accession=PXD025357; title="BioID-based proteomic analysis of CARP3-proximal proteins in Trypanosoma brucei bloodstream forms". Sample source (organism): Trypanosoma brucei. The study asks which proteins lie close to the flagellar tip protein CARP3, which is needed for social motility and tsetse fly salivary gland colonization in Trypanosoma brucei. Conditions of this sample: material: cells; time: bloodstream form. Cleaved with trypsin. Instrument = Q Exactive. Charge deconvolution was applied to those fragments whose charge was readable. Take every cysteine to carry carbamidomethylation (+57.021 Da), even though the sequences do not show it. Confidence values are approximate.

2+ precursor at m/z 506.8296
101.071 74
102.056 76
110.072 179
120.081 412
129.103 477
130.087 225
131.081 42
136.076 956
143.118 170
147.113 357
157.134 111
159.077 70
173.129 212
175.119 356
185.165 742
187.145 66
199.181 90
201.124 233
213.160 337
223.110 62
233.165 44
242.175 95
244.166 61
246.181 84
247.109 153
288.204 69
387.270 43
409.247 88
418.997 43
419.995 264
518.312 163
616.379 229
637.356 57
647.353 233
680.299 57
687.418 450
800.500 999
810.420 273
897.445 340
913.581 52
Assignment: VILASQLIR
ID confidence: high
Mods: none | Formula: C46H85N13O12 | Error: +0.6 ppm | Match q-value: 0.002 | Protein: Uncharacterized protein (Tb05.30H13.1040, Q57V95) | Species: Trypanosoma brucei
Assigned peaks: 800.500 [y7]; 185.165 [a2]; 687.418 [y6]; 175.119 [y1]; 213.160 [b2]; 616.379 [y5]; 101.071 [imm Q]; 288.204 [y2]; 913.581 [y8]